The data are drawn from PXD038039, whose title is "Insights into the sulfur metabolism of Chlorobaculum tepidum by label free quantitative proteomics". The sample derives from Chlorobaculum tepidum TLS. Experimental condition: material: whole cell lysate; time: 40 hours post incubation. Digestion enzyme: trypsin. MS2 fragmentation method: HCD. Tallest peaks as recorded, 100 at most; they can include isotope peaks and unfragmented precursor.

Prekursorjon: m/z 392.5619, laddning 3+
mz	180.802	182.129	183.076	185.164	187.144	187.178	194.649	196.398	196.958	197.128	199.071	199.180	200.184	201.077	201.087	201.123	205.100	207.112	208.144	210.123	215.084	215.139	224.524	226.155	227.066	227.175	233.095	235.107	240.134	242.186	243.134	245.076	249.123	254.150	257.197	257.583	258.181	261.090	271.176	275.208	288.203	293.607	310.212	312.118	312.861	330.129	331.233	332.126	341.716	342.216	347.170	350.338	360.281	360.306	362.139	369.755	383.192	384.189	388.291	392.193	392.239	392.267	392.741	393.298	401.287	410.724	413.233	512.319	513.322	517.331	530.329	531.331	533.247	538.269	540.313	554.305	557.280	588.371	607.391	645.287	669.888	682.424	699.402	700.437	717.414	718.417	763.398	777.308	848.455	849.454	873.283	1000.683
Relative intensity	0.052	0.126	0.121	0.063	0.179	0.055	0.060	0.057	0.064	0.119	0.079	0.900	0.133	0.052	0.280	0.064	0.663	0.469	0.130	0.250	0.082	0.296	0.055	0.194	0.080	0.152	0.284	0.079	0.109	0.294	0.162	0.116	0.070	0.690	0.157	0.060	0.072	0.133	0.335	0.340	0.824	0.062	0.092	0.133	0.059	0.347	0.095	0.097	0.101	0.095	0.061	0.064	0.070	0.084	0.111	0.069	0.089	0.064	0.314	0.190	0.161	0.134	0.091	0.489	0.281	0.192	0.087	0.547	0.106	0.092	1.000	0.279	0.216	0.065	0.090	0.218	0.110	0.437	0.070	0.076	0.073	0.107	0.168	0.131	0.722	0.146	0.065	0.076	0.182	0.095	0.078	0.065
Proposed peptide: LLTMEAELKK
Confidence in the match: confident, 99%
Modified residues: none | Chemical formula: C52H94N12O16S | Theoretical neutral mass: 1174.6631 Da | Error: +0.6 ppm | Intensity explained: 27% | Bonds covered: 7 of 9 | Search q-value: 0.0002 | Order not fixed by the main ion series: none
Identified fragments: [(194.649, "y3^2"), (199.180, "a2"), (200.184, "a2 iso1"), (227.175, "b2"), (257.197, "y2-18"), (258.181, "y2-17"), (275.208, "y2"), (310.212, "b3-18"), (312.118, "EAE-18 internal"), (330.129, "EAE internal"), (332.126, "MEA internal"), (362.139, "TME internal"), (388.291, "y3"), (517.331, "y4"), (588.371, "y5"), (699.402, "y6-18"), (717.414, "y6"), (718.417, "y6 iso1"), (848.455, "y7"), (849.454, "y7 iso1")]